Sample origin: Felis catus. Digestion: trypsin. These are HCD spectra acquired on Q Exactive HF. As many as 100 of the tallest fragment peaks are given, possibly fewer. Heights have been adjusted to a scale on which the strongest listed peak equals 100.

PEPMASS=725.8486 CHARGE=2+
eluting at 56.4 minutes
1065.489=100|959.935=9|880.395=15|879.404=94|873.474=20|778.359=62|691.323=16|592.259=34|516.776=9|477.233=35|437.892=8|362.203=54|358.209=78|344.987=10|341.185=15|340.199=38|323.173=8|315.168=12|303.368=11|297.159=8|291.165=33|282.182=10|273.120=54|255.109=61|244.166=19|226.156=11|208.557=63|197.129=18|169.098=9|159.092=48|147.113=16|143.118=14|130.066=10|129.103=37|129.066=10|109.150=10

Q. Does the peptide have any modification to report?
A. No modification to report.

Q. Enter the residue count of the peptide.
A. Residues: 15.

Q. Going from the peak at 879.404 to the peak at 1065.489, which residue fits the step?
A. Subtraction gives 186.085, which matches the residue mass of tryptophan (W) (186.079).

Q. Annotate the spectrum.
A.
1065.49 → y10
879.40 → y9
778.36 → y8
255.11 → b4-H2O
362.20 → y4
273.12 → b4
159.09 → immonium W
129.10 → y1-H2O
477.23 → y5
592.26 → y6
291.17 → y3
691.32 → y7
147.11 → y1
315.17 → int. GSGI
129.07 → b2

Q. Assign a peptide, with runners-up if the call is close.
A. AGSGIWTSVDDAGSK
Estimated confidence: almost certain
Close rivals: none close

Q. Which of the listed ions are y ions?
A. y1, y3, y4, y5, y6, y7, y8, y9 and y10.